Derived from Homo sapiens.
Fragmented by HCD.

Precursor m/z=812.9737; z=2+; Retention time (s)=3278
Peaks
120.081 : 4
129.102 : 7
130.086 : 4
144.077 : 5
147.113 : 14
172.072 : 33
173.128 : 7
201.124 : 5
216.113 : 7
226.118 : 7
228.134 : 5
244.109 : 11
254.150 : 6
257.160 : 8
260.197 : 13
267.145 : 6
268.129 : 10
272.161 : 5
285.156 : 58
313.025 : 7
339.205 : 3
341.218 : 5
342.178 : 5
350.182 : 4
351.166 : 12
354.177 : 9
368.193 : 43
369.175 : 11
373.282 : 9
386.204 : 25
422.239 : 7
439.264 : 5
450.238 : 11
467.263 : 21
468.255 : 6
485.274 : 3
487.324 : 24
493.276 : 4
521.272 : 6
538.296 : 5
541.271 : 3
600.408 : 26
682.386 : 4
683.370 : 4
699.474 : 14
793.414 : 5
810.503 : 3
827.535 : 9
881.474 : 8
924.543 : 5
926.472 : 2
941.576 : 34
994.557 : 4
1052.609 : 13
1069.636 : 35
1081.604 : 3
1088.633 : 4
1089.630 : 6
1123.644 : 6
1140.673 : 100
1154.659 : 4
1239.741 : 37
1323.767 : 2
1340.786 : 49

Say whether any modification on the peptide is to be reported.
Negative.

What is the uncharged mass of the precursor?
The neutral mass is 1623.933 Da, from (m/z − 1.00728) × 2.

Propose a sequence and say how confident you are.
NGLTVAQNQVLNLIK
P(correct): 99%
Other contenders: none found

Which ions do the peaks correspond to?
{"y1-18": 129.102, "y1-17": 130.086, "a2": 144.077, "y1": 147.113, "b2": 172.072, "internal TV-28": 173.128, "internal TV": 201.124, "internal QV": 228.134, "internal GLT-18": 254.150, "a3": 257.160, "y2": 260.197, "b3-18": 267.145, "b3-17": 268.129, "internal GLT": 272.161, "b3": 285.156, "internal QVL": 341.218, "internal NQV": 342.178, "b4-18": 368.193, "b4-17": 369.175, "y3": 373.282, "b4": 386.204, "b5-18": 467.263, "b5": 485.274, "y4": 487.324, "b6-18": 538.296, "y5": 600.408, "y6": 699.474, "y7-17": 810.503, "y7": 827.535, "y8-17": 924.543, "b9": 926.472, "y8": 941.576, "y9-17": 1052.609, "y9": 1069.636, "y10-17": 1123.644, "y10": 1140.673, "y11": 1239.741, "y12-17": 1323.767, "y12": 1340.786}

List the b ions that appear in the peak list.
b2, b3, b4, b5 and b9.

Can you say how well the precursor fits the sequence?
By calculation the m/z is 812.9727, which means an error of +1.3 ppm.